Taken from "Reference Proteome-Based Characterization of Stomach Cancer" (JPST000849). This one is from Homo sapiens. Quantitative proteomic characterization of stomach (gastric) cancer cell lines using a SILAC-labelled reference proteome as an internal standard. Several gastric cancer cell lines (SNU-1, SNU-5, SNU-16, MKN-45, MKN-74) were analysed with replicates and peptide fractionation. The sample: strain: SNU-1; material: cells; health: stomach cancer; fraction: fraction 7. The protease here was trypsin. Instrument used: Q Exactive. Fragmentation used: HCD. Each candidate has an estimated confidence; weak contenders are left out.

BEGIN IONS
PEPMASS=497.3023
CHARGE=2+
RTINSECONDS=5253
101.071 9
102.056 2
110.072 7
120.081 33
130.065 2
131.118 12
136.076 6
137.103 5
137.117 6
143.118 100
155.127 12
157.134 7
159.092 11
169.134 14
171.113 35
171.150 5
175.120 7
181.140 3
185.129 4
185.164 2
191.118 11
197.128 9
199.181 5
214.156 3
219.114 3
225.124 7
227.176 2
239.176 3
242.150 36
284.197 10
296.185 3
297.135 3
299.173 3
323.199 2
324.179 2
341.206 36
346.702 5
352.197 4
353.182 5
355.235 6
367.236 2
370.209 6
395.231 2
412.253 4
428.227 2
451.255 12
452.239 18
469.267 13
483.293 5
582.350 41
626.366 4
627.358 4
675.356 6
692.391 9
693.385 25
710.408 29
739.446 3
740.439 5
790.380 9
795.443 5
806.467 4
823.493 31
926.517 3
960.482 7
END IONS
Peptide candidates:
1) GLLQLQWK[Label:13C(6)15N(2)] - 99%
Mods: a heavy SILAC label on K8; Calculated monoisotopic mass: 992.5899 Da; Error: +0.2 ppm; Protein: Mitochondrial import receptor subunit TOM70 (TOMM70, O94826); Residues: 517-524; Protein's organism: Homo sapiens; Residues whose order the peaks leave open: G1-L2
Interpreted peaks:
101.07  immonium Q
137.12  y_1-H2O
143.12  a_2
155.13  y_1
159.09  immonium W
171.11  b_2
199.18  internal LL-CO
214.16  internal LQ-CO
227.18  internal LL
242.15  internal LQ
284.20  b_3
324.18  y_2-NH3
341.21  y_2
355.24  internal LLQ
370.21  internal QLQ
395.23  b_4-NH3
412.25  b_4
428.23  internal LQW
451.26  y_3-H2O
452.24  y_3-NH3
469.27  y_3
483.29  internal LQLQ
582.35  y_4
693.39  y_5-NH3
710.41  y_5
806.47  y_6-NH3
823.49  y_6